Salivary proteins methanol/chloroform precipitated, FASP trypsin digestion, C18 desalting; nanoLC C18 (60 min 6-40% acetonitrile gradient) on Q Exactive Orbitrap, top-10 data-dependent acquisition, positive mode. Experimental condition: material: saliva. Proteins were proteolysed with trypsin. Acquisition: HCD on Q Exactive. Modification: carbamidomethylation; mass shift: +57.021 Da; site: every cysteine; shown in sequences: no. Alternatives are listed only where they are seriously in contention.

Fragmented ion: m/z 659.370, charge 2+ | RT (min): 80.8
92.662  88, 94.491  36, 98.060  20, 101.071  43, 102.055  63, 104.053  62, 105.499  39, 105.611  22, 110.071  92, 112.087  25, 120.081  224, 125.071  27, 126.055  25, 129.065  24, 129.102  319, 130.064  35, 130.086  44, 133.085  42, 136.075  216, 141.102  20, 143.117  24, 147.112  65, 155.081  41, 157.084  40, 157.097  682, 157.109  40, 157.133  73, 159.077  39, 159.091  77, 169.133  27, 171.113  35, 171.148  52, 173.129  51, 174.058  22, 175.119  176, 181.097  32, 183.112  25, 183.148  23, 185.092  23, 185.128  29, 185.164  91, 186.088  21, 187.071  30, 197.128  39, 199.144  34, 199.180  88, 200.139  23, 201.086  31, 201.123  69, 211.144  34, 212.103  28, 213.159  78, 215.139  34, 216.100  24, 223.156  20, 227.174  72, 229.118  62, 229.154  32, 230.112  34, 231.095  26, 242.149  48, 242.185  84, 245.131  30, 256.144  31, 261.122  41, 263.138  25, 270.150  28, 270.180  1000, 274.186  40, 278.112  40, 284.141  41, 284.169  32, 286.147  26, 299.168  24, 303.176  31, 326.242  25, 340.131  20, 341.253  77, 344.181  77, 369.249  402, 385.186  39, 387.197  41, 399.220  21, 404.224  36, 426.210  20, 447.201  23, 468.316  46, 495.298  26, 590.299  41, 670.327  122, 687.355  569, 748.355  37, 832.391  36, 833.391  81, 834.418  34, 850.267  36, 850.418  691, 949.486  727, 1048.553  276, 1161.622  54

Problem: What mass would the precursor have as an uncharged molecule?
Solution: The value is 1316.725 Da, the product of (m/z − 1.00728) and 2.

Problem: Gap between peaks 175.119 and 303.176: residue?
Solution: Difference 128.057, in line with glutamine (Q) (residue mass 128.059).

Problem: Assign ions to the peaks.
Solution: {"immonium Q": 101.07, "immonium R-NH3": 112.09, "a1": 129.10, "immonium Y": 136.08, "b1": 157.10, "y1-H2O": 157.11, "immonium W": 159.09, "int(VV-CO)": 171.15, "y1": 175.12, "int(LV-CO)": 185.16, "int(VV)": 199.14, "int(TQ-H2O)": 212.10, "int(LV)": 213.16, "int(TQ)": 230.11, "a2": 242.19, "int(YP)": 261.12, "int(VY)": 263.14, "b2": 270.18, "y2-NH3": 286.15, "y2": 303.18, "a3": 341.25, "y5++": 344.18, "b3": 369.25, "int(PWT)": 385.19, "y3-NH3": 387.20, "y3": 404.22, "int(YPW)": 447.20, "b4": 468.32, "y4": 590.30, "y5-NH3": 670.33, "y5": 687.36, "y6-NH3": 833.39, "y6": 850.42, "y7": 949.49, "y8": 1048.55}

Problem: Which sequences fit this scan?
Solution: (carb)-LLVVYPWTQR, probability 0.90

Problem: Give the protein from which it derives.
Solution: Hemoglobin subunit delta (HBD, P02042), residues 32 to 41 (shared; other genes: 6).

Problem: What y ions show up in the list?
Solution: y1, y2, y3, y4, y5, y6, y7 and y8.